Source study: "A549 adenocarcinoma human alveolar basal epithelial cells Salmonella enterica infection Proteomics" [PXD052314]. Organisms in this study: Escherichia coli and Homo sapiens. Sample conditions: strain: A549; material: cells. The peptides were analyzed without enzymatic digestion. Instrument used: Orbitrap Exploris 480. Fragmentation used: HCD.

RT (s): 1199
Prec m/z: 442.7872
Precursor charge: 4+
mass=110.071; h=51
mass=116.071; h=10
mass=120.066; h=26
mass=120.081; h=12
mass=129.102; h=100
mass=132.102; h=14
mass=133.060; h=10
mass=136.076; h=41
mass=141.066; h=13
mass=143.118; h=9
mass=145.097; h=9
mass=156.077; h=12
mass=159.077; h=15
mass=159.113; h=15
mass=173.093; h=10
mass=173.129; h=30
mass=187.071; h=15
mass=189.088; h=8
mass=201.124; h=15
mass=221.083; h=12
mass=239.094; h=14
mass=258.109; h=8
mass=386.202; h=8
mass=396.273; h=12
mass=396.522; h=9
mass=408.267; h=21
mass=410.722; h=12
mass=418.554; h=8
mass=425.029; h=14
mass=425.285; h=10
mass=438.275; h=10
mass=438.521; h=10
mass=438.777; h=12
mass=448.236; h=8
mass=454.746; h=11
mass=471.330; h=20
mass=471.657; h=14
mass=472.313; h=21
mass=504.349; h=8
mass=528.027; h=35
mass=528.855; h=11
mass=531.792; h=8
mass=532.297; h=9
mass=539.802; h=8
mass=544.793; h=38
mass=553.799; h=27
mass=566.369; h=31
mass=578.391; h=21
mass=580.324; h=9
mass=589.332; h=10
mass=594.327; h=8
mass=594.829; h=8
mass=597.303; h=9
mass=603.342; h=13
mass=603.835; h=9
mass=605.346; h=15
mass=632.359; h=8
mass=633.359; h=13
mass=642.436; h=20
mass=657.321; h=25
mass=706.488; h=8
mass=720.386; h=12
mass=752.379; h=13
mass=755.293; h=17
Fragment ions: y_7(2+) = 408.267 | y_8(2+) = 472.313 | y_9(2+) = 528.855 | y_10(2+) = 578.391 | y_11(2+) = 642.436 | y_12(2+) = 706.488 | y_12(3+) = 471.330 | y_13(3+) = 504.349 | y_14(3+) = 528.027 | y_14(4+) = 396.273 | y_15(3+) = 566.369 | y_15(4+) = 425.029 | b_2 = 187.071 | b_3 = 258.109 | a_2 = 159.077 | y_14(4+) M+1 = 396.522
Assignment: ADAVKKVIKVGKVRTR, probability 99%
Mods: none; Molecular formula: C78H146N26O20; Monoisotopic mass: 1767.1207 Da; Share of listed intensity explained: 26%; Backbone bonds with an ion: 9 of 15; From protein: Isocitrate dehydrogenase [NAD] subunit beta, mitochondrial (IDH3B, O43837); Species: Homo sapiens; Observed mass: 1767.120 Da; Order taken from the database: V10-R16